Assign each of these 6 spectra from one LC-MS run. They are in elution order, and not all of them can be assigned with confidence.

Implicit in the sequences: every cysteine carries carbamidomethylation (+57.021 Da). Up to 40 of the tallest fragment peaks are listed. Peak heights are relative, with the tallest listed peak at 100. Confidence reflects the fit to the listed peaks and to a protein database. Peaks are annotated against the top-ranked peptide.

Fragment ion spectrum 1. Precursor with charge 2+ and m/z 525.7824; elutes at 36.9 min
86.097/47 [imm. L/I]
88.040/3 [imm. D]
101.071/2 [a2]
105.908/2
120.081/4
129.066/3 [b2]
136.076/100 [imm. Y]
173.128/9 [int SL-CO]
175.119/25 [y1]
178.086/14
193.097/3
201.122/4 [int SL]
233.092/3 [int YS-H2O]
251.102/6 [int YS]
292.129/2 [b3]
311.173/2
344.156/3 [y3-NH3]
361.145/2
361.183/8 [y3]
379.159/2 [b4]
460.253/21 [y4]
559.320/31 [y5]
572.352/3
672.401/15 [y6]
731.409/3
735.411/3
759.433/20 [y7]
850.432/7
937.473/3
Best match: AGYSLVVADR
Chance of being right: 99%
Alternatives: none found
Precursor error: -0.3 ppm
Explained intensity: 87%
Protein: 2-hydroxy-3-oxopropionate reductase (garR, P0ABQ2)

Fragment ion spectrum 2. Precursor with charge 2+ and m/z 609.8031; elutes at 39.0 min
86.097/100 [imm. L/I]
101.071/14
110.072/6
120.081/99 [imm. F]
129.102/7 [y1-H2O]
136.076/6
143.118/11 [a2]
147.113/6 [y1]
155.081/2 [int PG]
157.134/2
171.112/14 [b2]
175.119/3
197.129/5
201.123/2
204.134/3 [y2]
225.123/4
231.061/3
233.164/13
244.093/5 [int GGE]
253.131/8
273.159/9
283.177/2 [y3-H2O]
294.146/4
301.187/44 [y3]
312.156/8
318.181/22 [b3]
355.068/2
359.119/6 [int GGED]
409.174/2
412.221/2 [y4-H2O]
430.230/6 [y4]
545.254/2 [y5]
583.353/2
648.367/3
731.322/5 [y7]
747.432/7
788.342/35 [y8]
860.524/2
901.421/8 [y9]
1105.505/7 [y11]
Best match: IGFIGGEDEPGK
Chance of being right: 99%
Alternatives: none found
Precursor error: -1.0 ppm
Explained intensity: 79%
Protein: HTH-type transcriptional regulator EbgR (ebgR, P06846)

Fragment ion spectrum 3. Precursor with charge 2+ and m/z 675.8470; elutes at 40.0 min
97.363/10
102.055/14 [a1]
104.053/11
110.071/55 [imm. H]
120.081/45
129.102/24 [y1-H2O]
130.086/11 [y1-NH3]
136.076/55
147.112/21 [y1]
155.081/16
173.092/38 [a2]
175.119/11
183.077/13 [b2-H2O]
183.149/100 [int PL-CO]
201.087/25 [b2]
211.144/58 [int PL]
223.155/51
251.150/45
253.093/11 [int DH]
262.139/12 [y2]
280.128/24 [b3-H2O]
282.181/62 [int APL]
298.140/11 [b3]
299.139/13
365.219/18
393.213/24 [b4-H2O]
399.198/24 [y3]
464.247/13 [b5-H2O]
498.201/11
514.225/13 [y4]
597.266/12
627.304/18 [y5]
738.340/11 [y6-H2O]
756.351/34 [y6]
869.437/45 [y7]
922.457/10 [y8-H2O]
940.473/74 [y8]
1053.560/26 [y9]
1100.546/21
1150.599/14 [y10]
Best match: EAPLAIELDHDK
Chance of being right: 99%
Alternatives: none found
Precursor error: -2.4 ppm
Explained intensity: 71%
Protein: Large ribosomal subunit protein bL25 (rplY, Q8XE69)

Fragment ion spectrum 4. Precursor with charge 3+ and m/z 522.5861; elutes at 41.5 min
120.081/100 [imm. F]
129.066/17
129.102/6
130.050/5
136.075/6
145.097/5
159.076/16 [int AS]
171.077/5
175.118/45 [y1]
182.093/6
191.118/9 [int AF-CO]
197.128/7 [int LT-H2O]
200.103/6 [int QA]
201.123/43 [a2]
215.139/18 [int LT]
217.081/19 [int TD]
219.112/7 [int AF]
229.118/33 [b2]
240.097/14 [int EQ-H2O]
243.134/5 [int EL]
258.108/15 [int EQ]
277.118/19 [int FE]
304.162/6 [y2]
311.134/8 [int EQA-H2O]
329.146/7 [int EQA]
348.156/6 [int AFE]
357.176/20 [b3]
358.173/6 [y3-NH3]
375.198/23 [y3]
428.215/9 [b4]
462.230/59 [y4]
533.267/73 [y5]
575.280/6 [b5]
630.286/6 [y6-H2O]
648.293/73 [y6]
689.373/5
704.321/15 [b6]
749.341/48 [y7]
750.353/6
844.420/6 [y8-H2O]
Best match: VEQAFELTDASAER
Chance of being right: 99%
Alternatives: none found
Precursor error: -0.3 ppm
Explained intensity: 92%
Protein: Aconitate hydratase B (acnB, P36683)

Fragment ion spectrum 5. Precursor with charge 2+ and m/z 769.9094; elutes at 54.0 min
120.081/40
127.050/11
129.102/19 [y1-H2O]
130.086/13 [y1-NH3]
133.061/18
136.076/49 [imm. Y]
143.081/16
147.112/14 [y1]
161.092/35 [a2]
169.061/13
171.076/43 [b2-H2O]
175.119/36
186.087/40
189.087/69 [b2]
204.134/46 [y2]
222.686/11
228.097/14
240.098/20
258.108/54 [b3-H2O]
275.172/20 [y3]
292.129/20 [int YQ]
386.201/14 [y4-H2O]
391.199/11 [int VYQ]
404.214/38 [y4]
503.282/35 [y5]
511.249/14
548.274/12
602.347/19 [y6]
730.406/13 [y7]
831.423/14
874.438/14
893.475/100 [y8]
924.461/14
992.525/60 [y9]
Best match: TSSTGLVYQVVEAGK
Chance of being right: 99%
Alternatives: none found
Precursor error: +3.5 ppm
Explained intensity: 70%
Protein: FKBP-type peptidyl-prolyl cis-trans isomerase FkpA (fkpA, P65765)

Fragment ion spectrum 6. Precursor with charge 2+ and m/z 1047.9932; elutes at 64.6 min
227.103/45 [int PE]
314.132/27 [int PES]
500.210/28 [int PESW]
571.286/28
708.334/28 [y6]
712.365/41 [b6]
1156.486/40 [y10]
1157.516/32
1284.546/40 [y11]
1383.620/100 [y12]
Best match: VPESWIVQGDFEPESGYR
Chance of being right: 60%
Alternatives: none found

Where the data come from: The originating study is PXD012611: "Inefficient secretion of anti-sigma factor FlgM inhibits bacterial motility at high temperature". The sample comes from Escherichia coli. The study compares the proteome and transcriptome of Escherichia coli grown at 37°C and at febrile 42°C to explain why motility drops at high temperature. Proteomes were measured by data-independent acquisition, with a project-specific spectral library built from a pooled peptide sample split into high-pH fractions. Digested with trypsin. The mass spectrometer was Q Exactive.